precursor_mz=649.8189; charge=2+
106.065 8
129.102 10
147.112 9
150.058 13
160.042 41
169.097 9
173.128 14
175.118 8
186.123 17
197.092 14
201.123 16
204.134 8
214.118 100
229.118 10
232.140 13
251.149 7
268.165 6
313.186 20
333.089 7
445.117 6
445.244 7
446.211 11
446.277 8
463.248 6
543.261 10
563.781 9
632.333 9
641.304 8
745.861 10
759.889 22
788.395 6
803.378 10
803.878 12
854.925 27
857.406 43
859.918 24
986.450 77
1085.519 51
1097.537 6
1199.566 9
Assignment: VNVED(-h2o)AGGETLGR
Match confidence: 0.85
Could also be: something unlisted (0.15)
Modifications: dehydration on D5; Molecular formula: C53H87N17O21; Calculated monoisotopic mass: 1297.6262 Da; Error: -2.3 ppm; Backbone bonds with an ion: 7 of 12; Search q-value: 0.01; Neutral mass: 1297.623 Da; Stretches of unproven order: D5-G7, G8-L11
Labelled peaks:
175.118 y1
232.140 y2
632.333 y6
857.406 y9
986.450 y10
1085.519 y11
543.261 y11^2+
1199.566 y12
214.118 b2
313.186 b3
197.092 b2-17
186.123 a2
641.304 p-17^2+
201.123 int. VE-28
229.118 int. VE

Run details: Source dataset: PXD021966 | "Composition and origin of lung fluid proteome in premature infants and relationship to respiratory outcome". Source organism: Homo sapiens. Global proteomics of tracheal aspirate and plasma from intubated extremely premature infants with lung injury, to find the composition and origin of lung fluid proteins and candidate biomarkers of later respiratory outcome. This deposit contains tracheal aspirate and plasma runs from different infants. Sample conditions: material: tracheal aspirate; clinical group: intubated premature infant with lung injury. Digested with trypsin. Instrument and fragmentation method: Q Exactive, HCD.